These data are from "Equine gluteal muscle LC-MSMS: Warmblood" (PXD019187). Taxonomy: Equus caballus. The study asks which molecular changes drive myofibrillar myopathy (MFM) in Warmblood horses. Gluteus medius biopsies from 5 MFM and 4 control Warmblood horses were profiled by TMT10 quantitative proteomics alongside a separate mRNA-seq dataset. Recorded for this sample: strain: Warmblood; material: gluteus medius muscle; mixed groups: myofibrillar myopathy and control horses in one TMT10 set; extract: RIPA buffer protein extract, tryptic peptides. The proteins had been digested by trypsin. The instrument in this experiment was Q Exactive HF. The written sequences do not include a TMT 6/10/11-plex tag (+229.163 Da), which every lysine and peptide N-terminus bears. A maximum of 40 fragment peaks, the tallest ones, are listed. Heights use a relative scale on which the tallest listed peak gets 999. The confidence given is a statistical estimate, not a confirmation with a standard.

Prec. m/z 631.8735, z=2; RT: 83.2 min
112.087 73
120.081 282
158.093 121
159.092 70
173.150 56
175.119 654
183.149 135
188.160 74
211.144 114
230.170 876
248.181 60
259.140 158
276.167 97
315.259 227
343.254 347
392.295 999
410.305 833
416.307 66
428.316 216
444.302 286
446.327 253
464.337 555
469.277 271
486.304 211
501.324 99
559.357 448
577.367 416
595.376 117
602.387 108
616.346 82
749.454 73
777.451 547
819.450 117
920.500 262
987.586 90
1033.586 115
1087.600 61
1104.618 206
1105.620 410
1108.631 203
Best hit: LTWFPLTR (confidence 99%)
PTMs: only the fixed ones; Precursor mass error: -4.9 ppm; Backbone bonds with an ion: 5 of 7; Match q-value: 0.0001; Protein's organism: Equus caballus
Peaks accounted for:
ion	m/z
y1	175.12
y2	276.17
y4	486.30
y6	819.45
y7	920.50
b1	343.25
b2	444.30
b4	777.45
b6	987.59
y1-NH3	158.09
y2-NH3	259.14
y4-NH3	469.28
y5-NH3	616.35
a1	315.26
a2	416.31
a3	602.39
a4	749.45
imm. R-NH3	112.09
imm. F	120.08
imm. W	159.09
whole tag	230.17